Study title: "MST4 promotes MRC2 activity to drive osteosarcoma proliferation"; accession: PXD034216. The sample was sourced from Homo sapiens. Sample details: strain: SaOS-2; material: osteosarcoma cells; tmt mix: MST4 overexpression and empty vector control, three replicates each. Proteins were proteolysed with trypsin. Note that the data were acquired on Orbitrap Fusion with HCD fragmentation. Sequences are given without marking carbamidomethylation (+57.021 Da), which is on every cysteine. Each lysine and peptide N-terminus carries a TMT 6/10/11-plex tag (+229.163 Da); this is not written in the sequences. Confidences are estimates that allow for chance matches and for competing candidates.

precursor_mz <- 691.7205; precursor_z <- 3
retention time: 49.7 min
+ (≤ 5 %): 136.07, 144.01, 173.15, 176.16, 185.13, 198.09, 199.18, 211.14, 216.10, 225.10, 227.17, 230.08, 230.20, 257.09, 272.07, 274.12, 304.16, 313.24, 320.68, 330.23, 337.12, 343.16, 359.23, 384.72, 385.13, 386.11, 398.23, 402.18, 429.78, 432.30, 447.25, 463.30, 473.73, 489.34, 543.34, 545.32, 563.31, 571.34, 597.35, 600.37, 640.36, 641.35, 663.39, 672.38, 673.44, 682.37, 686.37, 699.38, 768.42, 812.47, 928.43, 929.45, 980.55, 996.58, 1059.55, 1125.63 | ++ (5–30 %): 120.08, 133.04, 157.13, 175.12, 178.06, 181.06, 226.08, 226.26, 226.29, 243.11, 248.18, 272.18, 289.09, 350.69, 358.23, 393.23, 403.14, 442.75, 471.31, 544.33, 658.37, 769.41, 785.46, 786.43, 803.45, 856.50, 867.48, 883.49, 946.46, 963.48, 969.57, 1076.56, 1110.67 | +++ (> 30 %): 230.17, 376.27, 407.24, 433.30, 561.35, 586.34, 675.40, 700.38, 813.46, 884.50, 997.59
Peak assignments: Imm-C(cam) 133.04, int. LA-CO 157.13, int. LA 185.13, int. LL-CO 199.18, int. LL 227.17, int. N(deam)N 230.08, tag ion 230.17, int. QN 243.11, int. LC 274.12, int. CQ 289.09, a1 330.23, int. LN(deam)N 343.16, b1 358.23, y1 376.27, int. CQN 403.14, y2 433.30, b2 471.31, y6-NH3^2+ 473.73, y3-NH3 544.33, y3 561.35, b3 586.34, y4-NH3 658.37, a4 672.38, y4 675.40, b4-H2O 682.37, b4 700.38, y5-NH3 786.43, y5 803.45, b5 813.46, a6 856.50, b6-NH3 867.48, b6 884.50, y6-NH3 946.46, y6 963.48, b7-NH3 980.55, b7 997.59, y7 1076.56, b8 1110.67
Assignment: QLN(deam)NLALLCQNQGK
Confidence: 98%
Competing matches: none
Formula: C83[13C]8H155N23[15N]2O27S
Calculated mass: 2072.1454 Da
Error: -2.8 ppm
Intensity explained: 73%
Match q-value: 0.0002
Precursor neutral mass: 2072.140 Da